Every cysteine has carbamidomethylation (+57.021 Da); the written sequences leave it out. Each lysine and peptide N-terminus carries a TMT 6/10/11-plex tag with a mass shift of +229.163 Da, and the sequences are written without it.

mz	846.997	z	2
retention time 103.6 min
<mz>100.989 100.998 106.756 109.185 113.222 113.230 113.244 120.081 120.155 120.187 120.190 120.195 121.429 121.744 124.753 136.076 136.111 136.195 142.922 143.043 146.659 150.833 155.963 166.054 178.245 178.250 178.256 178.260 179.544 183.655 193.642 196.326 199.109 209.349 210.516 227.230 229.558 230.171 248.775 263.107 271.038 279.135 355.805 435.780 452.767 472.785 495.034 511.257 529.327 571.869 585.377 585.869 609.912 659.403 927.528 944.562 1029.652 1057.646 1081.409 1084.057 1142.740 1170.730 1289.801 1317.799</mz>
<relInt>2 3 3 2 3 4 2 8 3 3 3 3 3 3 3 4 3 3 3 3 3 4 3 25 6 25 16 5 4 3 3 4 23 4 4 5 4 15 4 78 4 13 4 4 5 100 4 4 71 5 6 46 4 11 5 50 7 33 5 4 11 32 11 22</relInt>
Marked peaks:
- immonium F, 120.081
- y1, 166.054
- y2-CH4SO, 199.109
- cleaved tag, 230.171
- y2, 263.107
- b5 2+, 472.785
- b6 2+, 529.327
- b7 2+, 585.869
- b8 2+, 659.403
- b5-NH3, 927.528
- b5, 944.562
- a6, 1029.652
- b6, 1057.646
- a7, 1142.740
- b7, 1170.730
- a8, 1289.801
- b8, 1317.799
Putative peptide: KNGADLIFLPM(ox) [95%]
Mods: oxidation on M11; Intensity explained: 72%; Bond coverage: 6 of 10; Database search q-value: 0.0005; Taxon: Desulfitobacterium hafniense; Termini: one end was not made by the enzyme

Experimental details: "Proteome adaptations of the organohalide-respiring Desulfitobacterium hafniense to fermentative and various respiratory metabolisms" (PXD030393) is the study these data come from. Taxon: Desulfitobacterium hafniense DCB-2. Sample details: strain: DCB-2; material: cells; extract: OFF-Gel peptide fraction; fraction: 06. The proteins had been digested by trypsin. Fragmentation by HCD; spectra measured on Orbitrap Fusion Lumos.